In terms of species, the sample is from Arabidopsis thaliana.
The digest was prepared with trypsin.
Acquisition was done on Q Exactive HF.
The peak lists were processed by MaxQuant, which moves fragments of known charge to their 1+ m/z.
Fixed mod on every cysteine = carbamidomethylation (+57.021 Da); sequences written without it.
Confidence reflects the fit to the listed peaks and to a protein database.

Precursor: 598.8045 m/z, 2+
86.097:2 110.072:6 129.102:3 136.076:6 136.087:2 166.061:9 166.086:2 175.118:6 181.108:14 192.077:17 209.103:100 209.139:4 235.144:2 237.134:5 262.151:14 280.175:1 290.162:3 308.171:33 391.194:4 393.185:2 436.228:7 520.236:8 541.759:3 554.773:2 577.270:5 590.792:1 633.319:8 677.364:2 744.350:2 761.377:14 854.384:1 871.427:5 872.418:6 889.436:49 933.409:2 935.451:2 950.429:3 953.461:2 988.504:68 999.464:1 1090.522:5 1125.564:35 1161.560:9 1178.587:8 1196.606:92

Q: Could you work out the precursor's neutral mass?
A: The value is 1195.594 Da, the product of (m/z − 1.00728) and 2.

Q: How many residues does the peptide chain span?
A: 10 residues in total.

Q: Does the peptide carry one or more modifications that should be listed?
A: None to report.

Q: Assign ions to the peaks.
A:
86.097: L/I immonium
110.072: H immonium
175.118: y1
181.108: a2
209.103: b2
209.139: int(HV-CO)
237.134: int(HV)
262.151: y2
280.175: a3
290.162: b3-H2O
308.171: b3
391.194: y3
436.228: b4
520.236: y4
554.773: y9-NH3^2
633.319: y5
744.350: y6-NH3
761.377: y6
871.427: y7-H2O
889.436: y7
935.451: b8
988.504: y8
1125.564: y9
1196.606: prec

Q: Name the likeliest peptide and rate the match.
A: {"AHVQQLEESR": "99%"}

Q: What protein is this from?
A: Transcription factor TGA3 (TGA3, Q39234), residues 119 to 128 (not unique: other genes encoding it, 4).

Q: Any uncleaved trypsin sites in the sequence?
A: The peptide contains none.